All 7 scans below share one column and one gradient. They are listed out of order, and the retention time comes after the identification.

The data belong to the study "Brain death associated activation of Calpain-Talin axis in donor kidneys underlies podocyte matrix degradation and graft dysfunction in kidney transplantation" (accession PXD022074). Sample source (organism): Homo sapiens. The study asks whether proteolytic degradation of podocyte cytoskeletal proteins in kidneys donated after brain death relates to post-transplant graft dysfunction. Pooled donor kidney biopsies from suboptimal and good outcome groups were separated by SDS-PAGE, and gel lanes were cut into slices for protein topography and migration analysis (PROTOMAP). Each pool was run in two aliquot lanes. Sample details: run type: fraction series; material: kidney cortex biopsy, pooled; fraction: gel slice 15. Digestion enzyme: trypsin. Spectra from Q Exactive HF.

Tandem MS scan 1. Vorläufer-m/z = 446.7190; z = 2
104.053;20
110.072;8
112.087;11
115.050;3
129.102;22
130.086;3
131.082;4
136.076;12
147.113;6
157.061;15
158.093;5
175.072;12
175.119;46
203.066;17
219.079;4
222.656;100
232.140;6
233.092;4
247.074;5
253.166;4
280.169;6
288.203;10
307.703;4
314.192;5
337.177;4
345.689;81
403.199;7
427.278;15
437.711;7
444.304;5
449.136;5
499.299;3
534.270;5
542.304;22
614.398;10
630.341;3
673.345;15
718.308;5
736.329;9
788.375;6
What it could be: {"SDMDLRR": "99%"}
Identified fragments:
104.053;20 immonium M
110.072;8 ?
112.087;11 immonium R-17
115.050;3 ?
129.102;22 ?
130.086;3 ?
131.082;4 ?
136.076;12 ?
147.113;6 ?
157.061;15 ?
158.093;5 y1-17
175.072;12 a2
175.119;46 y1
203.066;17 b2
219.079;4 int. DM-28
222.656;100 ?
232.140;6 ?
233.092;4 ?
247.074;5 int. DM
253.166;4 ?
280.169;6 y4^2
288.203;10 ?
307.703;4 ?
314.192;5 y2-17
337.177;4 y5-17^2
345.689;81 y5^2
403.199;7 y6^2
427.278;15 y3-17
437.711;7 parent-18^2
444.304;5 y3
449.136;5 b4
499.299;3 ?
534.270;5 ?
542.304;22 y4-17
614.398;10 ?
630.341;3 ?
673.345;15 y5-17
718.308;5 ?
736.329;9 ?
788.375;6 y6-17
tR = 24.2 min

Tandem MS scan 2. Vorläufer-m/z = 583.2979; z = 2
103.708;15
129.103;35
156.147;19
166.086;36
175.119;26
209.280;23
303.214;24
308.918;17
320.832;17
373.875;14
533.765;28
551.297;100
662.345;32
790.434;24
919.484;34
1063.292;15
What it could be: {"VM[+15.9949]EKETEKR": "99%"}
Identified fragments:
103.708;15 ?
129.103;35 ?
156.147;19 ?
166.086;36 ?
175.119;26 y1
209.280;23 ?
303.214;24 y2
308.918;17 ?
320.832;17 ?
373.875;14 ?
533.765;28 y8^2
551.297;100 parent-64^2
662.345;32 y5
790.434;24 y6
919.484;34 y7
1063.292;15 ?
tR = 17.6 min

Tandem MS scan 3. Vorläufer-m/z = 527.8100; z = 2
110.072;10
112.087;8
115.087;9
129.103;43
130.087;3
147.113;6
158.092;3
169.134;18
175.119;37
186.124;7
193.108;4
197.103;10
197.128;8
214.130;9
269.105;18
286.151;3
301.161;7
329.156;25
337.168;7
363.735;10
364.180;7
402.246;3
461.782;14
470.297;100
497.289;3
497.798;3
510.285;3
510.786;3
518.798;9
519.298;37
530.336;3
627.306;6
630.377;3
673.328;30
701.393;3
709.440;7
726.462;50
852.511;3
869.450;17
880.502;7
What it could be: {"DGRPVKVQR": "99%"}
Identified fragments:
110.072;10 ?
112.087;8 immonium R-17
115.087;9 ?
129.103;43 ?
130.087;3 ?
147.113;6 ?
158.092;3 y1-17
169.134;18 int. PV-28
175.119;37 y1
186.124;7 ?
193.108;4 ?
197.103;10 ?
197.128;8 int. PV
214.130;9 int. GR
269.105;18 ?
286.151;3 y2-17
301.161;7 a3
329.156;25 b3
337.168;7 ?
363.735;10 y6^2
364.180;7 ?
402.246;3 y3
461.782;14 y8-17^2
470.297;100 y8^2
497.289;3 ?
497.798;3 ?
510.285;3 ?
510.786;3 ?
518.798;9 ?
519.298;37 parent-17^2
530.336;3 y4
627.306;6 ?
630.377;3 ?
673.328;30 ?
701.393;3 ?
709.440;7 y6-17
726.462;50 y6
852.511;3 ?
869.450;17 ?
880.502;7 b8
tR = 19.2 min

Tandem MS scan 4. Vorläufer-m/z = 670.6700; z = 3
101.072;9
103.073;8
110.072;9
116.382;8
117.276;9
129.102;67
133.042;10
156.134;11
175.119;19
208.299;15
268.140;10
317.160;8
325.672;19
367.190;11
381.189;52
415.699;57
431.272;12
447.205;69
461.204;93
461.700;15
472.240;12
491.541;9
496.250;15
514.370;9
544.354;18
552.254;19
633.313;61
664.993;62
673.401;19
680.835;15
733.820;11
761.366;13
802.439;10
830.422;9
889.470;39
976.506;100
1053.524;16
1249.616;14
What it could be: {"[-17.0265]-QRVEHQC[+57.0215]LSSEELKQR": "90%"}
Identified fragments:
101.072;9 immonium Q
103.073;8 ?
110.072;9 immonium H
116.382;8 ?
117.276;9 ?
129.102;67 ?
133.042;10 immonium C(cam)
156.134;11 ?
175.119;19 y1
208.299;15 ?
268.140;10 b2
317.160;8 b5^2
325.672;19 ?
367.190;11 ?
381.189;52 b6^2
415.699;57 ?
431.272;12 y3
447.205;69 ?
461.204;93 b7^2
461.700;15 ?
472.240;12 ?
491.541;9 ?
496.250;15 b4
514.370;9 ?
544.354;18 y4
552.254;19 b9-18^2
633.313;61 b5
664.993;62 parent-17^3
673.401;19 y5
680.835;15 y11-17^2
733.820;11 b12^2
761.366;13 b6
802.439;10 y6
830.422;9 ?
889.470;39 y7
976.506;100 y8
1053.524;16 ?
1249.616;14 y10
tR = 28.8 min

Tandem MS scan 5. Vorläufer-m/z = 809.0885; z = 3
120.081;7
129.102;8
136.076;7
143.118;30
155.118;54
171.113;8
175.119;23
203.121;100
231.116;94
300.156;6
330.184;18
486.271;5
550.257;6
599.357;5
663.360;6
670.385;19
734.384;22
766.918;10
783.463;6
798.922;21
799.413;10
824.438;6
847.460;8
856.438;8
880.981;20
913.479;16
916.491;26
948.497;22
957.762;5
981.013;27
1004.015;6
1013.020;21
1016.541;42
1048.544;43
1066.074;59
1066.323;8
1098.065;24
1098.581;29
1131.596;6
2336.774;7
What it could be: {"VMVAEALDISRETYLAILM[+15.9949]DR": "99%"}
Identified fragments:
120.081;7 ?
129.102;8 ?
136.076;7 immonium Y
143.118;30 int. VA-28
155.118;54 ?
171.113;8 int. VA
175.119;23 y1
203.121;100 a2
231.116;94 b2
300.156;6 int. VAE
330.184;18 b3
486.271;5 ?
550.257;6 y4
599.357;5 ?
663.360;6 ?
670.385;19 y6-64
734.384;22 y6
766.918;10 ?
783.463;6 ?
798.922;21 y13^2
799.413;10 ?
824.438;6 y14-64^2
847.460;8 y7
856.438;8 y14^2
880.981;20 ?
913.479;16 ?
916.491;26 y16-64^2
948.497;22 y16^2
957.762;5 ?
981.013;27 y17-64^2
1004.015;6 y17-18^2
1013.020;21 y17^2
1016.541;42 y18-64^2
1048.544;43 y18^2
1066.074;59 y19-64^2
1066.323;8 ?
1098.065;24 y19^2
1098.581;29 ?
1131.596;6 ?
2336.774;7 ?
tR = 72.3 min

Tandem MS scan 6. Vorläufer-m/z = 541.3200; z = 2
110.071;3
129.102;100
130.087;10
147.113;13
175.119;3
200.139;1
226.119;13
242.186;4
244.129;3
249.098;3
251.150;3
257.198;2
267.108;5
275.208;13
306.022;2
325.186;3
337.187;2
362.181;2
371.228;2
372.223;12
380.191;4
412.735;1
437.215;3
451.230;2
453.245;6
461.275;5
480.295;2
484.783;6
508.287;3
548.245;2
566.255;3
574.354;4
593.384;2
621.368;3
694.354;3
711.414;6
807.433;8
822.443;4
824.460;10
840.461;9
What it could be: {"LKEHIADKK": "99%"}
Identified fragments:
110.071;3 immonium H
129.102;100 y1-18
130.087;10 y1-17
147.113;13 y1
175.119;3 ?
200.139;1 ?
226.119;13 ?
242.186;4 b2
244.129;3 ?
249.098;3 ?
251.150;3 ?
257.198;2 y2-18
267.108;5 ?
275.208;13 y2
306.022;2 ?
325.186;3 ?
337.187;2 ?
362.181;2 int. EHI-18
371.228;2 b3
372.223;12 y3-18
380.191;4 int. EHI
412.735;1 ?
437.215;3 int. HIAD
451.230;2 int. EHIA
453.245;6 ?
461.275;5 y4
480.295;2 a4
484.783;6 y8^2
508.287;3 b4
548.245;2 ?
566.255;3 ?
574.354;4 y5
593.384;2 ?
621.368;3 b5
694.354;3 ?
711.414;6 y6
807.433;8 b7
822.443;4 y7-18
824.460;10 ?
840.461;9 y7
tR = 19.2 min

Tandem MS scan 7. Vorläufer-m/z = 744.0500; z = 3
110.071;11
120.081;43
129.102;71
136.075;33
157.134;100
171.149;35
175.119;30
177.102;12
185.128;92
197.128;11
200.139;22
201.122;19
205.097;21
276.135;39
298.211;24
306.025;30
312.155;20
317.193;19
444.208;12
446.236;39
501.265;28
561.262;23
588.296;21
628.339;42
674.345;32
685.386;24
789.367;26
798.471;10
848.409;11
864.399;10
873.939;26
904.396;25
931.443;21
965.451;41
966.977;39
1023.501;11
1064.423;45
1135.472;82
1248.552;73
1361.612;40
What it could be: {"ALIADSGLKILAC[+57.0215]DDLDEAAR": "99%"}
Identified fragments:
110.071;11 ?
120.081;43 ?
129.102;71 ?
136.075;33 ?
157.134;100 a2
171.149;35 ?
175.119;30 y1
177.102;12 ?
185.128;92 b2
197.128;11 ?
200.139;22 ?
201.122;19 ?
205.097;21 ?
276.135;39 ?
298.211;24 b3
306.025;30 ?
312.155;20 ?
317.193;19 y3
444.208;12 ?
446.236;39 y4
501.265;28 ?
561.262;23 y5
588.296;21 ?
628.339;42 b7
674.345;32 y6
685.386;24 ?
789.367;26 y7
798.471;10 ?
848.409;11 ?
864.399;10 ?
873.939;26 y16^2
904.396;25 y8
931.443;21 y17^2
965.451;41 ?
966.977;39 y18^2
1023.501;11 y19^2
1064.423;45 y9
1135.472;82 y10
1248.552;73 y11
1361.612;40 y12
tR = 59.5 min